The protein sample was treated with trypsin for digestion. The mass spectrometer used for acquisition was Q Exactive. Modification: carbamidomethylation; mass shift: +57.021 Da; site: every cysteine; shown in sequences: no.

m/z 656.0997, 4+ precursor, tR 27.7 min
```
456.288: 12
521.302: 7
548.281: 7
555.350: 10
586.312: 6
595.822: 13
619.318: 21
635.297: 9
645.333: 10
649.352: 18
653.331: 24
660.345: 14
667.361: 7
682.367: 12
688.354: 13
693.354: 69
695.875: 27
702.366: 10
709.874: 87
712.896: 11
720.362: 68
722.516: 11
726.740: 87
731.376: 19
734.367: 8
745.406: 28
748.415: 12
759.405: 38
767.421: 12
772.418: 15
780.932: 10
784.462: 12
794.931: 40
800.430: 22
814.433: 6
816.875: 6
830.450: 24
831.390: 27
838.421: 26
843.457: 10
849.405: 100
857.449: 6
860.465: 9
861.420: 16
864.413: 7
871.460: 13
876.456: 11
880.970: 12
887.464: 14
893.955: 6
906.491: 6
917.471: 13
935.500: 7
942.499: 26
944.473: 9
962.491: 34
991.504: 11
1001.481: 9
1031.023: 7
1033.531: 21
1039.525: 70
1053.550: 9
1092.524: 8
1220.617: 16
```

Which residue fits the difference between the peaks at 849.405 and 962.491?
The spacing of 113.086 matches leucine or isoleucine (L/I), whose residue mass is 113.084.

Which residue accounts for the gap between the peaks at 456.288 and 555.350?
Between the peaks lies a gap of 99.062, matching valine (V), for which the residue mass is 99.068.

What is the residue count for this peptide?
It contains 26 residues.

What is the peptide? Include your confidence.
1. VVKEVTGAKYDDLVAAIETARSAASG, 99%

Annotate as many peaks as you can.
548.281 y6; 619.318 y7; 720.362 y8; 849.405 y9; 962.491 y10; 1033.531 y11; 456.288 b4; 555.350 b5; 784.462 b8; 595.822 b11 2+; 653.331 b12 2+; 709.874 b13 2+; 759.405 b14 2+; 794.931 b15 2+; 830.450 b16 2+; 702.366 y8-H2O; 831.390 y9-H2O; 944.473 y10-H2O; 767.421 b8-NH3; 942.499 b18-H2O 2+

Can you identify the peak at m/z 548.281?
The signal at m/z 548.281 is annotated y6: the last 6 residues (RSAASG), charge 1+.

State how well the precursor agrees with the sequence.
Using the theoretical m/z of 656.1000, one obtains an error of -0.4 ppm.

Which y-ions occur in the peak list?
y6, y7, y8, y9, y10 and y11.